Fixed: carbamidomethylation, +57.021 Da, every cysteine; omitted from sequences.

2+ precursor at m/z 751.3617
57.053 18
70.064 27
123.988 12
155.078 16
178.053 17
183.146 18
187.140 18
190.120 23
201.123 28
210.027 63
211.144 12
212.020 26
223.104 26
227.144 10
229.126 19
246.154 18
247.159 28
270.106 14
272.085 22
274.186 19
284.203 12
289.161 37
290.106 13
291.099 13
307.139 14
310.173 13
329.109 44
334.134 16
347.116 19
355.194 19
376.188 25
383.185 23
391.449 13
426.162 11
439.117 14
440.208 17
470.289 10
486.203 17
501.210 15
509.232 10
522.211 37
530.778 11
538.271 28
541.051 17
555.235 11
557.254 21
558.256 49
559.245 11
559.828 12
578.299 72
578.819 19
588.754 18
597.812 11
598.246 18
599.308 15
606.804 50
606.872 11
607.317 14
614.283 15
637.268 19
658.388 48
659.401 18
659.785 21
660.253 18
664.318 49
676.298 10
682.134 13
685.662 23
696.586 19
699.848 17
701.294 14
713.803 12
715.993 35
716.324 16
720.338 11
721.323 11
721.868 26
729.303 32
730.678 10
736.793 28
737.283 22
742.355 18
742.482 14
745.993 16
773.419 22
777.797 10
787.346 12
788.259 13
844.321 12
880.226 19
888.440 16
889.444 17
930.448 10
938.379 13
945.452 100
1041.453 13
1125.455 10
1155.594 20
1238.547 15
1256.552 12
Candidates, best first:
#1 SSDGPLGDDPTTLAR (99%)
Modified residues: none
Chemical formula: C61H100N18O26
Precursor mass error: +2.2 ppm
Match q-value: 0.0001
Protein match: DUF7982 domain-containing protein (HFX_2228, I3R6Q7)
Location: 198-212
Species: Haloferax mediterranei
Observed mass: 1500.709 Da
Residues whose order the peaks leave open: P5-L6, P10-L13, A14-R15
Ions assigned:
- y2, 246.154
- y6, 658.388
- y7, 773.419
- y8, 888.440
- y9, 945.452
- y11, 1155.594
- y11²⁺, 578.299
- y12²⁺, 606.804
- y13²⁺, 664.318
- b4, 347.116
- b6, 557.254
- b7, 614.283
- b8, 729.303
- b9, 844.321
- b13, 1256.552
- y2-NH3, 229.126
- y12-H2O²⁺, 597.812
- b3-H2O, 272.085
- b4-H2O, 329.109
- b5-H2O, 426.162
- b12-H2O, 1125.455
- b13-H2O, 1238.547
- p-H2O²⁺, 742.355
- int DGP, 270.106
- immonium P, 70.064
- y8 M+1, 889.444

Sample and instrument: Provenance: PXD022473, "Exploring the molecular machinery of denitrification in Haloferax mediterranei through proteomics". Material from Haloferax mediterranei ATCC 33500 was analysed. Sample details: strain: R-4 (ATCC 33500); material: membrane fraction (detergent micelles); genotype: wild type; treatment: anaerobic with 50 mM nitrate (denitrifying); time: 6 days anaerobic incubation; medium: 20% salt water with 0.5% yeast extract; extract: Triton X-100 solubilised membrane proteins; method: reversed-phase peptide LC, positive ESI QTOF, Auto MS/MS. The proteins were cleaved with trypsin. Fragmentation mode: CID.